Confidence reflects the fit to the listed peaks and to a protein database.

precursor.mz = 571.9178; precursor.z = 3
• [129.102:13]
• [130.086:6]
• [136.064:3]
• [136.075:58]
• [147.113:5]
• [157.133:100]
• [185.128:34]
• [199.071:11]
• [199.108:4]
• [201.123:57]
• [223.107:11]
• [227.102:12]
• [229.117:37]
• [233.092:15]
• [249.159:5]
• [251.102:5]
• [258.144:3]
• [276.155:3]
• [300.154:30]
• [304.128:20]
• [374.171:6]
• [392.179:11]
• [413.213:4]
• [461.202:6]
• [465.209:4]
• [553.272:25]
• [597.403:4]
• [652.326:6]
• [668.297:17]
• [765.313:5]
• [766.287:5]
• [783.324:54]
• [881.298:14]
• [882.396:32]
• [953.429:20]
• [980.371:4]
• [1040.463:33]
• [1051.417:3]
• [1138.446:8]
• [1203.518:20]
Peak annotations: 147.113 y(1) +K, 276.155 y(2) +E, 413.213 y(3) +H, 766.287 y(6) +DAS(ph), 881.298 y(7) +D, 980.371 y(8) +V, 1051.417 y(9) +A, 1138.446 y(10) +S, 765.313 y(13)^2 +DIY, 185.128 b(2) +AL, 300.154 b(3) +D, 129.102 y(1)-H2O, 130.086 y(1)-NH3, 258.144 y(2)-H2O, 553.272 y(5)-H3PO4, 668.297 y(6)-H3PO4, 783.324 y(7)-H3PO4, 882.396 y(8)-H3PO4, 953.429 y(9)-H3PO4, 1040.463 y(10)-H3PO4, 1203.518 y(11)-H3PO4, 157.133 a(2), 201.123 LD-CO internal, 223.107 YS-CO internal, 229.117 LD internal, 233.092 YS-H2O internal, 251.102 YS internal, 392.179 DIY internal, 136.075 imm(Y)
Assignment: ALDIYSAVDDAS(ph)HEK
Match probability: 99%
Mods: phosphorylation on S12
Bond coverage: 10 of 14
Precursor neutral mass: 1712.732 Da
Residues the ladder does not order: A1-L2, I4-Y5, D10-S12

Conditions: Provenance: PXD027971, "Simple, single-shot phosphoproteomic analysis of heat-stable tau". Organisms in this study: Macaca mulatta and Rattus norvegicus. The enzyme used for digestion was trypsin. The instrument used was Q Exactive.